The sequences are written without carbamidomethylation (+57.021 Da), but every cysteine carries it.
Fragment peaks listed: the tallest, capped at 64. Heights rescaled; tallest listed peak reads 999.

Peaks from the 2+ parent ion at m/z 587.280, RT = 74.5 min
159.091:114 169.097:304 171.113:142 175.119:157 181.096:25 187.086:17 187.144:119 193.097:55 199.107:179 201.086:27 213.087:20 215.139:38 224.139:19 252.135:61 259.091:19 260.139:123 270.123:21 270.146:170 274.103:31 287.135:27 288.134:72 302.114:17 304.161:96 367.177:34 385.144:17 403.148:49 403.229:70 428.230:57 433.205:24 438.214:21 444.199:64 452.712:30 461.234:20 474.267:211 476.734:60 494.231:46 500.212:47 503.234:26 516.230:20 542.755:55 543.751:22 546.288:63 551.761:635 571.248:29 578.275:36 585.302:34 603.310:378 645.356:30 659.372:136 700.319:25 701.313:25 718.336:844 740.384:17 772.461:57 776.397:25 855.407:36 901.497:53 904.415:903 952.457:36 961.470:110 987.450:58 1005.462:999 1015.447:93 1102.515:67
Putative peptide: APTWDEAVER
Posterior probability: 0.99
Formula: C51H76N14O18; Cleavages seen: 9 of 9; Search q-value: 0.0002; Species: Aquifex aeolicus; Measured neutral mass: 1172.545 Da; Order not shown by the fragments: none
Explained peaks: 159.091 = imm W | 169.097 = b2 | 171.113 = int. AV | 175.119 = y1 | 181.096 = int. PT-H2O | 199.107 = int. PT | 201.086 = int. EA | 252.135 = b3-H2O | 260.139 = int. TW-CO | 270.123 = int. TW-H2O | 270.146 = b3 | 287.135 = y2-NH3 | 288.134 = int. TW | 302.114 = int. WD | 304.161 = y2 | 403.229 = y3 | 438.214 = b4-H2O | 444.199 = y7-NH3^2 | 452.712 = y7^2 | 474.267 = y4 | 494.231 = y8-H2O^2 | 500.212 = int. PTWD | 503.234 = y8^2 | 542.755 = y9-H2O^2 | 551.761 = y9^2 | 571.248 = b5 | 578.275 = precursor-H2O^2 | 585.302 = y5-H2O | 603.310 = y5 | 700.319 = y6-H2O | 701.313 = y6-NH3 | 718.336 = y6 | 904.415 = y7 | 987.450 = y8-H2O | 1005.462 = y8 | 1102.515 = y9

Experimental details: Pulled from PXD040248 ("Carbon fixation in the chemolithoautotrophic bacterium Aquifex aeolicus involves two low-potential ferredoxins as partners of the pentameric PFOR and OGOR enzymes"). Organism(s): Aquifex aeolicus. Shotgun proteomic profiling of the chemolithoautotrophic hyperthermophile Aquifex aeolicus grown on hydrogen, thiosulfate and CO2, to check which carbon fixation enzymes (reverse TCA cycle, putative Wood-Ljungdahl-like pathway) are produced. These two runs are duplicate total-protein extracts prepared with the S-Trap method; there is no experimental contrast. Sample conditions: strain: VF5; material: cells; medium: SME mineral medium with thiosulfate under H2/CO2; time: late exponential phase; extract: total protein extract (5% SDS), S-Trap digestion. Proteolysis was carried out with trypsin. MS/MS on Q Exactive, fragmentation by HCD.